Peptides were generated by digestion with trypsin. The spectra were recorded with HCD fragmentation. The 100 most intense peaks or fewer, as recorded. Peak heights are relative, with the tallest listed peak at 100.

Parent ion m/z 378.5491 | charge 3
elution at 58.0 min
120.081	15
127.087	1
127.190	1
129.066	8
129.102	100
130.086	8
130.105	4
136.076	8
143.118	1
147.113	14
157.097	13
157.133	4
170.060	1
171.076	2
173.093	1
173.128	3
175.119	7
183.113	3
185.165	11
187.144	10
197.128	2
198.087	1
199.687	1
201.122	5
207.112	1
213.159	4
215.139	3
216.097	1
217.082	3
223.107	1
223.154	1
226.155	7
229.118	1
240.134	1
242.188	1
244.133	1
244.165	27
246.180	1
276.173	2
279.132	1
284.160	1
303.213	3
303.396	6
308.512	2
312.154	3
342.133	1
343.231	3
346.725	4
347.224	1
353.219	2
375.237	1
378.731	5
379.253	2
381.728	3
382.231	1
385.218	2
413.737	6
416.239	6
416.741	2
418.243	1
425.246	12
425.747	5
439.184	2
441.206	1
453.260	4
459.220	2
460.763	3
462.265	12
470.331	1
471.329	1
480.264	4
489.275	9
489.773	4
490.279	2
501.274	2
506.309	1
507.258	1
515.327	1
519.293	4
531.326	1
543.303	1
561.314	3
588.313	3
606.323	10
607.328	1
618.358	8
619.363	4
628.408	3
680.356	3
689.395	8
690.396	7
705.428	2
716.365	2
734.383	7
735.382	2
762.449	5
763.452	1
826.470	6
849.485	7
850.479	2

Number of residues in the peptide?
12 residues long.

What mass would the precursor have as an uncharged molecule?
1132.625 Da, the result of (m/z minus 1.00728) times 3.

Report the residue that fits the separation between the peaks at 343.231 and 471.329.
Observed 128.098, residue mass 128.095, matched to lysine (K).

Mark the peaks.
147.113 (y1 +K) | 244.165 (y2 +P) | 343.231 (y3 +V) | 471.329 (y4 +K) | 705.428 (y6 +SF) | 353.219 (y6++) | 762.449 (y7 +G) | 381.728 (y7++) | 849.485 (y8 +S) | 425.246 (y8++) | 460.763 (y9++ +A) | 489.275 (y10++ +G) | 157.097 (b2 +GV) | 130.086 (y1-NH3) | 226.155 (y2-H2O) | 416.239 (y8-H2O++) | 480.264 (y10-H2O++) | 129.102 (a2) | 129.066 (int GA) | 197.128 (int VP) | 198.087 (int GAS-H2O) | 216.097 (int GAS) | 276.173 (int FK) | 375.237 (int FKV) | 120.081 (Imm-F) | 130.105 (a2 isotope) | 382.231 (y7++ isotope) | 416.741 (y8-H2O++ isotope) | 425.747 (y8++ isotope) | 489.773 (y10++ isotope) | 490.279 (y10++ 2nd isotope) | 763.452 (y7 isotope)

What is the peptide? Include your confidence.
GVGASGSFKVPK
Confidence in the match: high

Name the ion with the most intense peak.
m/z 129.102 represents a2, namely the first 2 residues (GV), charge 1+, minus CO.

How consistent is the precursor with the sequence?
Calculated m/z 378.5486 implies an error of +1.2 ppm.

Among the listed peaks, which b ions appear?
b2.